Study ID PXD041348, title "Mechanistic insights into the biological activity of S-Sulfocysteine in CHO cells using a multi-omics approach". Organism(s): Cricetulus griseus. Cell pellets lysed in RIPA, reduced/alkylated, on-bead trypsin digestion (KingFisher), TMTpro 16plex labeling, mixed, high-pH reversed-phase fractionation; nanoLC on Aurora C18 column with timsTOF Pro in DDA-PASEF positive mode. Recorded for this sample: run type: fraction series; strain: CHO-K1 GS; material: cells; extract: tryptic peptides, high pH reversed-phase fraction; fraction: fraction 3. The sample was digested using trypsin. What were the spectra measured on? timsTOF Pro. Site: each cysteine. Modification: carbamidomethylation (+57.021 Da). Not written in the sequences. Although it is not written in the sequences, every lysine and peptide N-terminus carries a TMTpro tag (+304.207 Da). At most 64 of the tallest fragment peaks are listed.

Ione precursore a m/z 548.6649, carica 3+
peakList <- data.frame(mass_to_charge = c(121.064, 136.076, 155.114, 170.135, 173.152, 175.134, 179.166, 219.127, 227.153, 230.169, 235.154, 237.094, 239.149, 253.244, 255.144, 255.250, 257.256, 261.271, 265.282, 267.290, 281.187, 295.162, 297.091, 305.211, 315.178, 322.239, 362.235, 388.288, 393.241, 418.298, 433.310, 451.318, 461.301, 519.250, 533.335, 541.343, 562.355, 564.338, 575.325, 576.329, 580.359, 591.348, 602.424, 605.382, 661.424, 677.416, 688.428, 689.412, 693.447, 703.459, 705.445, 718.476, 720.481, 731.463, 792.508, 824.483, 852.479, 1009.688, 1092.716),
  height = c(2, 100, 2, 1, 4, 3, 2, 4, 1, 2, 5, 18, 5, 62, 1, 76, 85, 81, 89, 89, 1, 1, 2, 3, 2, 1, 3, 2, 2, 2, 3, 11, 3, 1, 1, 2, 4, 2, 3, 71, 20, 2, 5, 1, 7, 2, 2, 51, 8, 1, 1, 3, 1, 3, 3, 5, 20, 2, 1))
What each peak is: 136.076 imm Y, 576.329 b_3, 689.412 b_4, 580.359 y_2, 852.479 b_5, 451.318 y_1, 693.447 y_3, 824.483 a_5, 562.355 y_2-H2O, 362.235 b_1, 461.301 b_2, 305.211 intact tag, 433.310 a_2, 792.508 y_4
Top hit: GVDLYVLEK
Conf.: very high
PTMs: only the fixed ones; Chemical formula: C64[13C]14H128N12[15N]4O21; Calculated monoisotopic mass: 1642.9791 Da; Error: -3.8 ppm; Intensity explained: 34%; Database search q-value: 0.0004; Observed mass: 1642.973 Da; Stretches of unproven order: none